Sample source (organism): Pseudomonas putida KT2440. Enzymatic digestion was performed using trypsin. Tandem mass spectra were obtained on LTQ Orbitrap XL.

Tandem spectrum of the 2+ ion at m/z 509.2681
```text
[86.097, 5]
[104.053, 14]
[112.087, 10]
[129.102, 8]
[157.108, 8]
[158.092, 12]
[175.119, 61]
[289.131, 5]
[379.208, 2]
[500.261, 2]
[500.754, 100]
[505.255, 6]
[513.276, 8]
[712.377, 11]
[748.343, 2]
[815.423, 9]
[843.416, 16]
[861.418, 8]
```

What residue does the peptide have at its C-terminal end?
Arginine, i.e. R.

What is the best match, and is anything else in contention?
RLNEQAMR
Probability correct: 99%
Could also be: none close

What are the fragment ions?
86.097 is immonium L/I, 104.053 is immonium M, 112.087 is immonium R-NH3, 157.108 is y1-H2O+, 158.092 is y1-NH3+, 175.119 is y1+, 289.131 is y2-NH3+, 500.261 is precursor-H2O++, 500.754 is precursor-NH3++, 505.255 is y4+, 513.276 is b4+, 712.377 is b6+, 748.343 is y6+, 815.423 is a7+, 843.416 is b7+, 861.418 is y7+